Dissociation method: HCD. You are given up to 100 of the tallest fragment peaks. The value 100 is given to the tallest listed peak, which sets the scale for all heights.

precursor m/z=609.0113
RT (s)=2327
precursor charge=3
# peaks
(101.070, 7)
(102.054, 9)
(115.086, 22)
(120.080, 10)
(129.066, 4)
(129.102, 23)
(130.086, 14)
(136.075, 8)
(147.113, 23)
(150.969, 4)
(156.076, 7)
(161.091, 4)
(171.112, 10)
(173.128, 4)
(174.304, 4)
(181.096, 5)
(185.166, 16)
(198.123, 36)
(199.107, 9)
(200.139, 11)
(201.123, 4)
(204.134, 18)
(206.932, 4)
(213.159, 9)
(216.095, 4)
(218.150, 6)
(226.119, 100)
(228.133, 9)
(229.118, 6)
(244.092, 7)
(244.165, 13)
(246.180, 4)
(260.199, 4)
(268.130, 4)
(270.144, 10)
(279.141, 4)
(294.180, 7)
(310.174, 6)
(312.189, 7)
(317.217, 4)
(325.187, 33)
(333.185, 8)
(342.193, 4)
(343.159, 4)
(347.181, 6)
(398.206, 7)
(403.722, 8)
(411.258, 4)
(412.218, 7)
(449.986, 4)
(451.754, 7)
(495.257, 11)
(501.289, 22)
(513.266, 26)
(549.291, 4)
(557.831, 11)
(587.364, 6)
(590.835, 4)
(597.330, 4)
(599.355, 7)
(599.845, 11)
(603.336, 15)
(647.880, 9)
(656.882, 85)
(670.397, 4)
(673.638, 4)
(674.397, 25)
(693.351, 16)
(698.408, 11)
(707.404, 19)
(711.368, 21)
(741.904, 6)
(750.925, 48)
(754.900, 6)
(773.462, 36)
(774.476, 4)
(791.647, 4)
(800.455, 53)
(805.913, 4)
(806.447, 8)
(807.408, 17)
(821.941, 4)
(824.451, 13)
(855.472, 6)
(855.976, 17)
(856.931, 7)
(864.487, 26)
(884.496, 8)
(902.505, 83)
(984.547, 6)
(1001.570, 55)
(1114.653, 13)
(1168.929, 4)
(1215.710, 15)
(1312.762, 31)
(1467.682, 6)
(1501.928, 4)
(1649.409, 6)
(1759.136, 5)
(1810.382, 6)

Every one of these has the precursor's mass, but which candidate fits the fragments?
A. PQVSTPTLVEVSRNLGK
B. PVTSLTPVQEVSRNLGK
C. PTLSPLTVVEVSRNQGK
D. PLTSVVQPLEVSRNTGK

The answer is A. The b and y ion matches total 27 for A, 11 for B, 5 for C and 4 for D.

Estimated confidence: 99%
What each peak is: b2 at 226.119 | y12++ at 656.882 | y8 at 902.505 | y9 at 1001.570 | y15++ at 800.455 | y14++ at 750.925 | a2 at 198.123 | y7 at 773.462 | b3 at 325.187 | y12 at 1312.762 | y16++ at 864.487 | b5 at 513.266 | y6 at 674.397 | y1-H2O at 129.102 | y1 at 147.113 | y9++ at 501.289 | b7 at 711.368 | y13++ at 707.404 | y2 at 204.134 | y16-NH3++ at 855.976 | int LV-CO at 185.166 | b7-H2O at 693.351 | y11 at 1215.710 | precursor-NH3+++ at 603.336 | y1-NH3 at 130.086 | b8 at 824.451 | y10 at 1114.653 | b5-H2O at 495.257 | y11-NH3++ at 599.845 | int QV-CO at 200.139 | y13-H2O++ at 698.408 | y10++ at 557.831 | int LG at 171.112 | Imm-E at 102.054 | y12-H2O++ at 647.880 | int QV at 228.133 | int LV at 213.159 | int TP at 199.107 | y8-H2O at 884.496 | b8-H2O at 806.447 | y11-H2O++ at 599.355 | y8++ at 451.754 | y5++ at 294.180 | int PTL at 312.189 | b4 at 412.218 | Imm-Q at 101.070 | int VE at 229.118 | y9-NH3 at 984.547 | y5 at 587.364 | b14++ at 754.900 | y16-H2O++ at 855.472 | int TP-H2O at 181.096 | int PTLV at 411.258 | y3 at 317.217 | int VE-CO at 201.123